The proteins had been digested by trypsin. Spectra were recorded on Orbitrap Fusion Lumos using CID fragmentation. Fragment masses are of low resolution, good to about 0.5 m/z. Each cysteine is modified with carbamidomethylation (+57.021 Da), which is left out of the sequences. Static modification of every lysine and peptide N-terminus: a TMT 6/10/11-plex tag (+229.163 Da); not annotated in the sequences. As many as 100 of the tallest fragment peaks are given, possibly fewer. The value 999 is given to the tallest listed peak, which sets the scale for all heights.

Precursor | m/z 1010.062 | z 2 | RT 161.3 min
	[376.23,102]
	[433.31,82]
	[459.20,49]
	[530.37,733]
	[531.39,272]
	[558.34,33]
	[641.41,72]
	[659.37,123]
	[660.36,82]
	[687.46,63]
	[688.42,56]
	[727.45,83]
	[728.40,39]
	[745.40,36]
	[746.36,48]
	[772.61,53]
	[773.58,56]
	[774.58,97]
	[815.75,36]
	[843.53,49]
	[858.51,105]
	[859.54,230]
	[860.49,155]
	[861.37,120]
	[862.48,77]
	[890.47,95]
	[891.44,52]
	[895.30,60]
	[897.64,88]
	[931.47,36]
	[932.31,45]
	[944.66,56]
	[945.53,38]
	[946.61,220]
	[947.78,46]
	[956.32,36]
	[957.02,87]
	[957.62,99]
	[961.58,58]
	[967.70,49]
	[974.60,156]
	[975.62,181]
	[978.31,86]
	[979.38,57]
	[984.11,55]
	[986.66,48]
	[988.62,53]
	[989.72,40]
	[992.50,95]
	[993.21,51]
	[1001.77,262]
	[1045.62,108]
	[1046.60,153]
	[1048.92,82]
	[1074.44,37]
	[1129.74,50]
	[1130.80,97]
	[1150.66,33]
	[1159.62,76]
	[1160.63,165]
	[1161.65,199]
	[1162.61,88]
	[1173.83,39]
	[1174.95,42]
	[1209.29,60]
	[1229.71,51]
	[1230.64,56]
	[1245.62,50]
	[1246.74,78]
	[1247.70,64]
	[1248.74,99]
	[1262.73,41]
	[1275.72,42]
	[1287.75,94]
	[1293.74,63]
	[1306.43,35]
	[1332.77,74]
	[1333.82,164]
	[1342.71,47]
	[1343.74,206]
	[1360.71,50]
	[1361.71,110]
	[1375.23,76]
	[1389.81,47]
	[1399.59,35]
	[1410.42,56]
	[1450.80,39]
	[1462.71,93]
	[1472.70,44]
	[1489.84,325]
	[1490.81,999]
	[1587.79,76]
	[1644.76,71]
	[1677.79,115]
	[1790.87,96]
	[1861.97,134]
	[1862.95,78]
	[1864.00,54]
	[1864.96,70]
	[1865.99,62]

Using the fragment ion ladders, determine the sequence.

The precursor is at m/z 1010.062, its charge is 2+, and its neutral mass is 2018.109 Da.

Series: y; read from: C-terminus; start: water plus a proton (19.018):
y1 376.23: +357.21 = K(+229.16)
y2 433.31: +57.08 = G
y4 659.37: +226.06 = maybe E + P, or L/I + L/I; order not shown
y5 772.61: +113.24 = L/I
y6 859.54: +86.93 = S
y7 1045.62: +186.08 = W
y9 1245.62: +200.00 = maybe A + E, or L/I + S, or T + V; order not shown
Last y -> MH+ (whole peptide): 773.50 = an unassigned stretch

b ions read from the N-terminal end; the starting point is a proton (1.007):
b ion 558.34: +557.33 = an unassigned stretch
b ion 687.46: +129.12 = E
b ion 774.58: +87.12 = S
b ion 974.60: +200.02 = maybe A + E, or L/I + S, or T + V; order not shown
b ion 1160.63: +186.03 = W
b ion 1247.70: +87.07 = S
b ion 1360.71: +113.01 = L/I
b ion 1489.84: +129.13 = E
What remains between the final b ion and the whole peptide (MH+, less water)? 511.27 = an unassigned stretch

Between the cleavages of b 1489.84 and y 433.31, by the precursor mass: 96.97 = P

The steps fix <gap 557.33>ES<gap 200.02>WSLEPGK, where a mass stands for residues that they leave open. Any L could be I.

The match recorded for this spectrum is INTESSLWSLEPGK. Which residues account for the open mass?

Gap 557.33 -> (tmt)-INT (557.338)
Gap 200.02 -> SL (200.116)
Whole peptide: calculated 2018.109 Da, measured 2018.109.

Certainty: very strong, 99%
Fragment annotation: 376.23 [y1], 433.31 [y2], 659.37 [y4], 772.61 [y5], 859.54 [y6], 1045.62 [y7], 1245.62 [y9], 558.34 [b3], 687.46 [b4], 774.58 [b5], 974.60 [b7], 1160.63 [b8], 1247.70 [b9], 1360.71 [b10], 1489.84 [b11], 641.41 [y4-H2O], 843.53 [b6-H2O], 957.62 [b7-NH3], 1229.71 [b9-H2O], 1230.64 [b9-NH3], 1342.71 [b10-H2O], 1343.74 [b10-NH3], 1472.70 [b11-NH3], 746.36 [a5], 530.37 [y3 or a3], 860.49 [y6 isotope]